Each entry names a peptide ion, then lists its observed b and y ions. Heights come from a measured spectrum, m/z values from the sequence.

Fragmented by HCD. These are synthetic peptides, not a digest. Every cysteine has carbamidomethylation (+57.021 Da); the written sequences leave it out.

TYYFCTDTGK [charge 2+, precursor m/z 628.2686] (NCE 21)
1154.482: 1 "y9"
991.419: 100 "y8"
951.355: 1 "b7"
828.356: 40 "y7"
681.287: 19 "y6"
577.745: 5 "y9²⁺"
575.250: 3 "b4"
521.257: 5 "y5"
496.213: 31 "y8²⁺"
428.182: 19 "b3"
420.209: 2 "y4"
305.182: 3 "y3"
265.118: 59 "b2"
204.134: 2 "y2"

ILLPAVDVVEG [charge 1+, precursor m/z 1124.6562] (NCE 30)
920.582: 13 "b9"
898.488: 28 "y9"
821.513: 41 "b8"
785.404: 100 "y8"
722.445: 35 "b7"
607.418: 34 "b6"
508.349: 25 "b5"
437.312: 15 "b4"
340.259: 41 "b3"
304.150: 14 "y3"
227.175: 85 "b2"

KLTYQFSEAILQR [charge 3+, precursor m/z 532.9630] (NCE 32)
1181.620: 3 "b10"
1068.536: 15 "b9"
997.499: 15 "b8"
963.526: 10 "y8"
868.456: 6 "b7"
816.457: 34 "y7"
781.424: 20 "b6"
729.425: 45 "y6"
634.356: 32 "b5"
600.383: 79 "y5"
529.346: 64 "y4"
506.297: 13 "b4"
434.732: 4 "b7²⁺"
416.262: 100 "y3"
391.216: 1 "b6²⁺"
343.234: 7 "b3"
317.682: 7 "b5²⁺"
303.178: 31 "y2"
300.695: 1 "y5²⁺"
265.176: 6 "y4²⁺"
242.186: 4 "b2"
208.634: 4 "y3²⁺"
175.119: 20 "y1"

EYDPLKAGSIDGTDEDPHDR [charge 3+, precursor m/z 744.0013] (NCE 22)
969.445: 75 "y18²⁺"
911.932: 100 "y17²⁺"
883.354: 25 "y7"
639.284: 25 "y5"
524.258: 50 "y4"
521.215: 25 "y9²⁺"
262.632: 50 "y4²⁺"

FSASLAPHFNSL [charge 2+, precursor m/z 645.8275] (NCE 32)
1143.579: 19 "y11"
1056.547: 34 "y10"
985.510: 28 "y9"
898.478: 17 "y8"
785.394: 41 "y7"
714.357: 100 "y6"
617.304: 28 "y5"
577.298: 4 "b6"
506.261: 6 "b5"
480.245: 4 "y4"
393.177: 7 "b4"
235.108: 22 "b2"
219.134: 15 "y2"
132.102: 16 "y1"
110.071: 12 "imm H"

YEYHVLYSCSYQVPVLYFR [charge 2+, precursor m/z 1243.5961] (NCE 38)
1794.888: 11 "y14"
1681.804: 19 "y13"
1518.741: 29 "y12"
1431.709: 14 "y11"
1271.678: 13 "y10"
1184.646: 15 "y9"
1021.583: 12 "y8"
968.451: 3 "b7"
893.524: 16 "y7"
805.388: 23 "b6"
794.456: 77 "y6"
692.304: 66 "b5"
598.335: 14 "y4"
593.235: 100 "b4"
485.251: 13 "y3"
456.177: 8 "b3"
322.187: 11 "y2"
293.113: 38 "b2"
175.119: 23 "y1"

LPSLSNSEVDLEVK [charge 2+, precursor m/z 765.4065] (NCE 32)
1416.722: 9 "y13"
1319.669: 55 "y12"
1284.632: 7 "b12"
1232.637: 26 "y11"
1155.589: 5 "b11"
1119.553: 74 "y10"
1042.505: 23 "b10"
1032.521: 31 "y9"
927.478: 5 "b9"
918.478: 25 "y8"
831.446: 15 "y7"
828.410: 7 "b8"
708.864: 100 "y13²⁺"
702.403: 18 "y6"
660.338: 1 "y12²⁺"
616.822: 2 "y11²⁺"
612.335: 4 "b6"
603.335: 20 "y5"
498.292: 4 "b5"
488.308: 34 "y4"
411.260: 7 "b4"
375.224: 13 "y3"
298.176: 44 "b3"
246.181: 41 "y2"
211.144: 24 "b2"
147.113: 26 "y1"

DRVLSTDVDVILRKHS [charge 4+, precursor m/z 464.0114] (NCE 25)
787.394: 14 "b7"
753.473: 4 "y6"
685.375: 20 "y12²⁺"
672.367: 6 "b6"
641.859: 32 "y11²⁺"
640.389: 4 "y5"
591.336: 70 "y10²⁺"
571.320: 25 "b5"
533.822: 49 "y9²⁺"
527.305: 3 "y4"
484.288: 100 "b4"
457.253: 1 "y12³⁺"
428.242: 12 "y11³⁺"
426.774: 12 "y7²⁺"
394.559: 3 "y10³⁺"
394.201: 3 "b7²⁺"
377.240: 3 "y6²⁺"
371.204: 36 "y3"
356.217: 6 "y9³⁺"
286.164: 7 "b5²⁺"
272.135: 6 "b2"
243.109: 9 "y2"
242.648: 1 "b4²⁺"
106.050: 6 "y1"